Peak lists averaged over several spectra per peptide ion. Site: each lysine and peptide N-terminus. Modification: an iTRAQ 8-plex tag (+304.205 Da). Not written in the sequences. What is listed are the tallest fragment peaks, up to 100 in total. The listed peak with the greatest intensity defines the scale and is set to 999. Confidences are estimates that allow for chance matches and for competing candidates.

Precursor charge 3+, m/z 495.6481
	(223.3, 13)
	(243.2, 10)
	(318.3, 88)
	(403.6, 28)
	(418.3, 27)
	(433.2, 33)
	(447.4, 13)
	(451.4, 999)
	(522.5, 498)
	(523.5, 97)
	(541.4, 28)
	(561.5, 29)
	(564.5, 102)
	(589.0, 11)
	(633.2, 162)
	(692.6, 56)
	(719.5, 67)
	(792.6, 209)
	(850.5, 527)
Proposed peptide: VGFLEIAK
Reliability: 99%
Other possibilities: nothing close
PTMs: only the fixed ones
Calculated monoisotopic mass: 1483.9224 Da
Assigned peaks: 451.4 is y1, 522.5 is y2, 318.3 is y3^2+, 541.4 is y7^2+, 850.5 is b5, 523.5 is y2 13C

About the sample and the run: The origin of the sample is Arabidopsis thaliana. Peptide fragmentation: CID. Fragments were measured at unit resolution, so match them within 0.5 m/z.